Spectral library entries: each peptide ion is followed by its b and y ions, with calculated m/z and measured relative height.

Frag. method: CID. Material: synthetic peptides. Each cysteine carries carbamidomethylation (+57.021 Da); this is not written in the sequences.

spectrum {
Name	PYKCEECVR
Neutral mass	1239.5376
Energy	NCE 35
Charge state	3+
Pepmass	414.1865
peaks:
137.5973 ... 0.01 (y2 2+)
175.1190 ... 0.05 (y1)
195.1128 ... 0.01 (b3 2+)
217.6126 ... 0.01 (y3 2+)
261.1234 ... 0.05 (b2)
274.1874 ... 0.07 (y2)
275.1281 ... 0.04 (b4 2+)
282.1339 ... 0.01 (y4 2+)
339.6494 ... 0.03 (b5 2+)
346.6552 ... 0.01 (y5 2+)
389.2183 ... 0.02 (b3)
404.1707 ... 0.07 (b6 2+)
426.6706 ... 0.02 (y6 2+)
434.2180 ... 0.23 (y3)
484.1860 ... 0.03 (b7 2+)
490.7180 ... 0.42 (y7 2+)
533.7203 ... 0.01 (b8 2+)
549.2490 ... 0.01 (b4)
563.2606 ... 0.22 (y4)
572.2497 ... 1.00 (y8 2+)
678.2916 ... 0.01 (b5)
692.3032 ... 0.06 (y5)
807.3342 ... 0.01 (b6)
852.3339 ... 0.15 (y6)
967.3648 ... 0.01 (b7)
}

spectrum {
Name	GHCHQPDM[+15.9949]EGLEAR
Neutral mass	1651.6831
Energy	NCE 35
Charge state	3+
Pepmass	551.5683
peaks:
175.1190 ... 0.03 (y1)
178.0628 ... 0.05 (b3 2+)
188.1030 ... 0.01 (y3 2+)
195.0876 ... 0.17 (b2)
246.1561 ... 0.41 (y2)
273.1557 ... 0.01 (y5 2+)
310.6215 ... 0.14 (b5 2+)
355.1183 ... 0.06 (b3)
359.1479 ... 0.03 (b6 2+)
375.1987 ... 0.12 (y3)
411.1947 ... 0.04 (y7 2+)
416.6614 ... 0.28 (b7 2+)
468.7082 ... 0.02 (y8 2+)
488.2827 ... 0.10 (y4)
490.1791 ... 0.21 (b8 2+)
492.1772 ... 0.20 (b4)
517.2346 ... 1.00 (y9 2+)
545.3042 ... 0.57 (y5)
581.2639 ... 0.06 (y10 2+)
583.2111 ... 0.10 (b10 2+)
620.2358 ... 0.55 (b5)
639.7532 ... 0.09 (b11 2+)
649.7933 ... 0.10 (y11 2+)
674.3468 ... 0.24 (y6)
704.2744 ... 0.54 (b12 2+)
717.2886 ... 0.01 (b6)
729.8087 ... 0.65 (y12 2+)
798.3381 ... 0.01 (y13 2+)
821.3822 ... 0.26 (y7)
832.3155 ... 0.06 (b7)
936.4091 ... 0.05 (y8)
979.3509 ... 0.01 (b8)
1033.4619 ... 0.16 (y9)
1108.3934 ... 0.01 (b9)
1161.5205 ... 0.02 (y10)
1165.4149 ... 0.01 (b10)
1278.4990 ... 0.01 (b11)
1298.5793 ... 0.01 (y11)
}

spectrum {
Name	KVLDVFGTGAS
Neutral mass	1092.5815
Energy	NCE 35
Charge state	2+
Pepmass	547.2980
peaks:
177.0870 ... 0.02 (y2)
228.1707 ... 0.03 (b2)
234.1084 ... 0.04 (y3)
278.1787 ... 0.01 (b5 2+)
335.1561 ... 0.05 (y4)
341.2547 ... 0.17 (b3)
380.2236 ... 0.01 (b7 2+)
392.1776 ... 0.33 (y5)
430.7475 ... 0.01 (b8 2+)
456.2816 ... 0.18 (b4)
459.2582 ... 0.09 (b9 2+)
494.7767 ... 0.96 (b10 2+)
539.2460 ... 1.00 (y6)
555.3501 ... 0.54 (b5)
638.3144 ... 0.14 (y7)
702.4185 ... 0.57 (b6)
753.3414 ... 0.20 (y8)
759.4399 ... 0.09 (b7)
860.4876 ... 0.32 (b8)
866.4254 ... 0.09 (y9)
917.5091 ... 0.21 (b9)
965.4938 ... 0.01 (y10)
988.5462 ... 0.30 (b10)
}

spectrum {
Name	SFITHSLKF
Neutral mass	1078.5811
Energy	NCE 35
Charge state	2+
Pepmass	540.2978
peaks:
166.0863 ... 0.14 (y1)
235.1077 ... 0.30 (b2)
294.1812 ... 0.14 (y2)
316.1818 ... 0.04 (y5 2+)
337.1689 ... 0.02 (b6 2+)
348.1918 ... 0.11 (b3)
366.7056 ... 0.06 (y6 2+)
407.2653 ... 0.07 (y3)
423.2476 ... 0.42 (y7 2+)
449.2395 ... 0.30 (b4)
457.7584 ... 1.00 (b8 2+)
494.2973 ... 0.24 (y4)
496.7818 ... 0.15 (y8 2+)
586.2984 ... 0.07 (b5)
631.3562 ... 0.24 (y5)
673.3304 ... 0.09 (b6)
732.4039 ... 0.47 (y6)
786.4145 ... 0.56 (b7)
845.4880 ... 0.36 (y7)
914.5094 ... 0.23 (b8)
}

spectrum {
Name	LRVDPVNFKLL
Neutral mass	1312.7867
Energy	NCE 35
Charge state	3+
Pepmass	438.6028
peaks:
132.1019 ... 0.01 (y1)
242.6475 ... 0.03 (b4 2+)
245.1860 ... 0.01 (y2)
270.1924 ... 0.01 (b2)
291.1739 ... 0.11 (b5 2+)
317.6998 ... 0.18 (y5 2+)
340.7081 ... 0.69 (b6 2+)
367.2340 ... 0.01 (y6 2+)
369.2609 ... 0.01 (b3)
373.2809 ... 0.04 (y3)
397.7296 ... 0.23 (b7 2+)
471.2638 ... 0.03 (b8 2+)
473.2738 ... 0.01 (y8 2+)
484.2878 ... 0.05 (b4)
520.3494 ... 0.14 (y4)
522.8080 ... 0.01 (y9 2+)
535.3113 ... 0.02 (b9 2+)
581.3406 ... 0.33 (b5)
591.8533 ... 0.15 (b10 2+)
634.3923 ... 1.00 (y5)
680.4090 ... 0.07 (b6)
794.4519 ... 0.01 (b7)
830.5134 ... 0.01 (y7)
941.5203 ... 0.01 (b8)
1069.6152 ... 0.01 (b9)
}

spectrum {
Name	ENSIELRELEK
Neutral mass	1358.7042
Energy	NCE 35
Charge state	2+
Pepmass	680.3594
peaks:
244.0928 ... 0.05 (b2)
276.1554 ... 0.17 (y2)
331.1248 ... 0.08 (b3)
389.2395 ... 0.23 (y3)
394.2372 ... 0.03 (y6 2+)
421.7220 ... 0.01 (b7 2+)
444.2089 ... 0.03 (b4)
458.7585 ... 0.05 (y7 2+)
486.2433 ... 0.03 (b8 2+)
515.3006 ... 0.07 (y8 2+)
518.2820 ... 0.15 (y4)
558.8166 ... 0.57 (y9 2+)
573.2515 ... 0.05 (b5)
607.3066 ... 0.10 (b10 2+)
615.8381 ... 1.00 (y10 2+)
674.3832 ... 0.29 (y5)
787.4672 ... 0.69 (y6)
842.4366 ... 0.18 (b7)
916.5098 ... 0.87 (y7)
971.4792 ... 0.44 (b8)
1029.5939 ... 0.21 (y8)
1084.5634 ... 0.61 (b9)
1116.6259 ... 0.24 (y9)
1213.6060 ... 0.93 (b10)
1230.6688 ... 0.03 (y10)
}

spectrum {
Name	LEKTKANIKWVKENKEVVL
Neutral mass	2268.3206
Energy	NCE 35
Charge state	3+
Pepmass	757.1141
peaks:
231.1703 ... 0.03 (y2)
243.1339 ... 0.03 (b2)
294.1918 ... 0.01 (y5 2+)
330.2387 ... 0.02 (y3)
336.2080 ... 0.01 (b6 2+)
351.2133 ... 0.01 (y6 2+)
371.2289 ... 0.06 (b3)
393.2294 ... 0.04 (b7 2+)
459.2813 ... 0.02 (y4)
472.2766 ... 0.10 (b4)
479.7820 ... 0.04 (y8 2+)
513.8190 ... 0.26 (b9 2+)
529.3162 ... 0.07 (y9 2+)
587.3763 ... 0.07 (y5)
600.3715 ... 0.17 (b5)
606.8586 ... 0.15 (b10 2+)
622.3559 ... 0.11 (y10 2+)
656.3928 ... 0.51 (b11 2+)
671.4086 ... 0.11 (b6)
686.4034 ... 0.11 (y11 2+)
701.4192 ... 0.24 (y6)
720.4403 ... 0.25 (b12 2+)
742.9454 ... 0.07 (y12 2+)
784.9616 ... 0.14 (b13 2+)
785.4516 ... 0.14 (b7)
830.4618 ... 0.13 (y7)
835.4854 ... 0.24 (y14 2+)
841.9830 ... 0.07 (b14 2+)
898.5356 ... 0.23 (b8)
899.5329 ... 0.38 (y15 2+)
906.0305 ... 0.18 (b15 2+)
950.0568 ... 0.66 (y16 2+)
958.5568 ... 0.21 (y8)
970.5518 ... 0.27 (b16 2+)
1014.1042 ... 0.25 (y17 2+)
1020.0861 ... 1.00 (b17 2+)
1026.6306 ... 0.18 (b9)
1057.6252 ... 0.11 (y9)
1069.6202 ... 0.25 (b18 2+)
1078.6255 ... 0.03 (y18 2+)
1212.7100 ... 0.04 (b10)
1243.7045 ... 0.10 (y10)
1311.7783 ... 0.03 (b11)
1371.7994 ... 0.02 (y11)
1439.8733 ... 0.01 (b12)
1484.8835 ... 0.01 (y12)
1568.9159 ... 0.01 (b13)
1669.9636 ... 0.01 (y14)
1682.9589 ... 0.01 (b14)
1798.0585 ... 0.01 (y15)
}

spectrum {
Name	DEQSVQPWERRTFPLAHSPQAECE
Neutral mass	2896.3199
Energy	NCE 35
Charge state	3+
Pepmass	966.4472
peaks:
308.0911 ... 0.05 (y2)
373.1354 ... 0.02 (b3)
437.1337 ... 0.01 (y3)
460.1674 ... 0.02 (b4)
479.1902 ... 0.01 (y8 2+)
508.1708 ... 0.03 (y4)
559.2358 ... 0.02 (b5)
571.2507 ... 0.01 (y10 2+)
628.2888 ... 0.01 (b10 2+)
636.2294 ... 0.02 (y5)
687.2944 ... 0.02 (b6)
693.3113 ... 0.02 (y12 2+)
706.3393 ... 0.04 (b11 2+)
733.2821 ... 0.36 (y6)
743.8352 ... 0.01 (y13 2+)
756.8631 ... 0.05 (b12 2+)
784.3472 ... 0.01 (b7)
820.3141 ... 0.22 (y7)
821.8857 ... 0.06 (y14 2+)
830.3973 ... 0.18 (b13 2+)
899.9363 ... 0.17 (y15 2+)
935.4658 ... 0.31 (b15 2+)
957.3730 ... 0.10 (y8)
970.9843 ... 0.08 (b16 2+)
1028.4102 ... 0.07 (y9)
1039.5138 ... 1.00 (b17 2+)
1057.4973 ... 0.02 (y17 2+)
1083.0298 ... 0.95 (b18 2+)
1099.4691 ... 0.03 (b9)
1106.0237 ... 0.53 (y18 2+)
1131.5562 ... 0.02 (b19 2+)
1141.4943 ... 0.02 (y10)
1170.0530 ... 0.25 (y19 2+)
1195.5854 ... 0.28 (b20 2+)
1219.5872 ... 0.14 (y20 2+)
1231.1040 ... 0.32 (b21 2+)
1238.5470 ... 0.13 (y11)
1255.5702 ... 0.04 (b10)
1263.1031 ... 0.31 (y21 2+)
1295.6252 ... 0.58 (b22 2+)
1327.1324 ... 0.07 (y22 2+)
1385.6155 ... 0.01 (y12)
1391.6537 ... 0.01 (y23 2+)
1411.6713 ... 0.01 (b11)
1486.6631 ... 0.01 (y13)
1642.7642 ... 0.01 (y14)
1659.7874 ... 0.01 (b13)
1756.8402 ... 0.01 (b14)
1798.8654 ... 0.01 (y15)
}